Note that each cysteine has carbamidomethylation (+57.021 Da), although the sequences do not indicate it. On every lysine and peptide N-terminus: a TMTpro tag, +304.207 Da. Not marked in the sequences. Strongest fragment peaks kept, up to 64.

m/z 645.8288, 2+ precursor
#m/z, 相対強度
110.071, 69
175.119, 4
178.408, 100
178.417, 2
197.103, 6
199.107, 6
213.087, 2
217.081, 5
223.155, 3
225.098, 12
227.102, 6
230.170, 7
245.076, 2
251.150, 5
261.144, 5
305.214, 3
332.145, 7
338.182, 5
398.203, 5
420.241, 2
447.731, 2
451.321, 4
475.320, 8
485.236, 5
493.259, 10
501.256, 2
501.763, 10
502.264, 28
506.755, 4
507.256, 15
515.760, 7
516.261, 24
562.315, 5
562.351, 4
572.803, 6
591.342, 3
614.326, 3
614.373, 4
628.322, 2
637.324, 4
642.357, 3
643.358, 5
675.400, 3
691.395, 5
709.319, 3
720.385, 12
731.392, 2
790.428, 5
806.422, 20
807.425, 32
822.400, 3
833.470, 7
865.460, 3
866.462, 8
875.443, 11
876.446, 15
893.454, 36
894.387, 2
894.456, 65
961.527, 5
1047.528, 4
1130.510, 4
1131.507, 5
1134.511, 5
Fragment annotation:
immonium H	110.071
y2	261.144
cleaved tag	305.214
int SHL	338.182
y3	398.203
b2	475.320
y4	485.236
b7-H2O²⁺	506.755
b7²⁺	515.760
b3	562.351
b4	691.395
b5	806.422
a6	865.460
b6-H2O	875.443
b6	893.454
Proposed peptides:
* GISEDSHLE - 99%
PTMs: only the fixed ones; Molecular formula: C48[13C]7H88N12[15N]2O21; Precursor error: +0.5 ppm; Backbone bonds with an ion: 6 of 8; Protein match: Microtubule-associated protein 4 (MAP4, P27816); Location: 600-608; Species: Homo sapiens; Neutral mass: 1289.643 Da; Cleavage: one end was not made by the enzyme; Stretches of unproven order: G1-I2, L8-E9

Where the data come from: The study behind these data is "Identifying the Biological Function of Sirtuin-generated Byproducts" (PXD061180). The sample material stems from Homo sapiens. The sample: strain: HCT116; material: cell lysate; extract: soluble fraction after 48-58 °C heat gradient; multiplexed treatments: water control, O-acetyl-ADP-ribose, ADP-ribose, nicotinamide, NAD, AMP (1 mM each). The digestion used trypsin. Fragmentation by HCD; spectra measured on Orbitrap Fusion Lumos.